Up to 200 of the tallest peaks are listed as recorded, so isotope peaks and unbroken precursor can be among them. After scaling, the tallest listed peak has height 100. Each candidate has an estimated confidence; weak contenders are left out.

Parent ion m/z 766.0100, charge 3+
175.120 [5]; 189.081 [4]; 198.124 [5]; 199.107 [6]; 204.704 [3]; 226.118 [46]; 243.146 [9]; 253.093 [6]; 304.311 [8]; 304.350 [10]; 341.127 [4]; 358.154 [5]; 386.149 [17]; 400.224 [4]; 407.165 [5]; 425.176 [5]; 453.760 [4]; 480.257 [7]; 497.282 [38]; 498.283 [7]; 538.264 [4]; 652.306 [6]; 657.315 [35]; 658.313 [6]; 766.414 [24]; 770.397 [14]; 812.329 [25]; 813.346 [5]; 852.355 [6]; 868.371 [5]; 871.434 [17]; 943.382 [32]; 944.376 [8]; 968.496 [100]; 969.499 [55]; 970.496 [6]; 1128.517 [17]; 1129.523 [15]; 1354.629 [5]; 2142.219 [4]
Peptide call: TAHDLNC[Carbamidomethyl]MPQC[Carbamidomethyl]PTIC[Carbamidomethyl]PPQR
Confidence in the match: high
Precursor mass error: +2.8 ppm; Share of listed intensity explained: 82%; Cleavages seen: 13 of 18; Order not fixed by the main ion series: T1-D4, P9-Q10, P17-Q18
Marked peaks: 175.120 y1; 198.124 internal PQ-28; 199.107 internal PT; 226.118 internal PQ; 253.093 internal HD; 386.149 internal PQC[Carbamidomethyl]; 400.224 y3; 407.165 b4-18; 425.176 b4; 480.257 y4-17; 497.282 y4; 498.283 y4 M+1; 538.264 b5; 652.306 b6; 657.315 y5; 658.313 y5 M+1; 770.397 y6; 812.329 b7; 871.434 y7; 943.382 b8; 968.496 y8; 969.499 y8 M+1; 970.496 y8 M+2; 1128.517 y9; 1129.523 y9 M+1

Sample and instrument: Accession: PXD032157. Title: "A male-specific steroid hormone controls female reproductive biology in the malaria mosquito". Sampled organism(s): Anopheles gambiae str. PEST. Atria dissected in ammonium bicarbonate, split into supernatant and pellet; RapiGest, DTT/iodoacetamide, trypsin digestion, MCX SPE; 180-min nanoLC-MS/MS DDA on C12 column, Q Exactive HF; two analytical replicates; NSAF quantification. Conditions of this sample: material: female atrium (lower reproductive tract); treatment: mated to unlabelled male; time: 24 hours post-mating; extract: pellet (insoluble fraction). For digestion, trypsin was used. For these measurements the instrument was Q Exactive HF and fragmentation was done by HCD.